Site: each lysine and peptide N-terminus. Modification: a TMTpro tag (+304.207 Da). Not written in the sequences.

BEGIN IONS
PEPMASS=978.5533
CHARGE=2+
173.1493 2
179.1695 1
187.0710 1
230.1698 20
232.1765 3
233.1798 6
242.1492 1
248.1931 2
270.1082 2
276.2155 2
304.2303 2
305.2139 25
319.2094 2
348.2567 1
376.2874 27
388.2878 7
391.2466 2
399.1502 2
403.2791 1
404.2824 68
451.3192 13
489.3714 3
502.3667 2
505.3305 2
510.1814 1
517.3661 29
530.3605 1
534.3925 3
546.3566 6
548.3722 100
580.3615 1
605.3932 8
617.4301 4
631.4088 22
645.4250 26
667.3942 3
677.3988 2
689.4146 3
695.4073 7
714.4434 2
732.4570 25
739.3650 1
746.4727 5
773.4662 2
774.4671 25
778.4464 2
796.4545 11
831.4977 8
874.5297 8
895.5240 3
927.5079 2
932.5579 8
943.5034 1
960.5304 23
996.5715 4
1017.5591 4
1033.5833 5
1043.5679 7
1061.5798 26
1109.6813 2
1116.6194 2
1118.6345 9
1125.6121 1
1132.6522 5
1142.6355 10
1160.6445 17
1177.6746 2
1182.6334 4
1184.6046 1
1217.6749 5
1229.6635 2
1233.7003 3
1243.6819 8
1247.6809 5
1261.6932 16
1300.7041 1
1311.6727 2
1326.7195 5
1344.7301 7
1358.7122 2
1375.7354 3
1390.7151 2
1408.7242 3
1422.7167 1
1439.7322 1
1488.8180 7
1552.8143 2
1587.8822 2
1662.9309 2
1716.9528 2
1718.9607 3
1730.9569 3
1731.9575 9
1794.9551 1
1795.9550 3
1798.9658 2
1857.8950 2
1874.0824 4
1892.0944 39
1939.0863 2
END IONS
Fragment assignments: 548.3722 y2, 404.2824 b1, 517.3661 b2, 376.2874 a1, 645.4250 b3, 1061.5798 b7, 732.4570 y4-CH4SO, 774.4671 b4, 305.2139 intact tag, 960.5304 b6, 631.4088 y3-CH4SO, 1160.6445 b8, 1261.6932 b9, 451.3192 y1, 796.4545 y4, 1142.6355 b8-H2O, 1118.6345 y8-CH4SO, 1243.6819 b9-H2O, 695.4073 y3, 1043.5679 b7-H2O, 1344.7301 b10-CH4SO, 1488.8180 y11-CH4SO, 1132.6522 a8, 746.4727 a4, 1033.5833 a7, 1247.6809 y9-CH4SO, 617.4301 a3, 1182.6334 y8, 996.5715 y6, 1375.7354 y10-CH4SO, 489.3714 a2, 895.5240 y5, 1233.7003 a9, 1408.7242 b10, 1311.6727 y9, 1552.8143 y11, 1390.7151 b10-H2O, 778.4464 y4-H2O, 677.3988 y3-H2O, 242.1492 internal LQ, 1439.7322 y10, 943.5034 b6-NH3, 1125.6121 y7, 187.0710 internal EG, 1422.7167 y10-NH3, 530.3605 y2-H2O
ID: VLQEGETVTM[Oxidation]PK (firm, 99%)
PTMs: oxidation on M10 | Chemical formula: C73[13C]14H148N16[15N]4O27S | Mass error: +1.3 ppm | Explained intensity: 73% | Bonds covered: 11 of 11 | From protein: Glutathione hydrolase 1 proenzyme (Ggt1, Q60928) | Taxon: Mus musculus

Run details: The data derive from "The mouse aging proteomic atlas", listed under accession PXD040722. The sample originates from Mus musculus. Experimental condition: strain: C57BL/6J; genotype: wild type; mixed in run: ages 6, 15, 24 and 30 months. Digestion enzyme: trypsin. Data were collected on Orbitrap Fusion Lumos.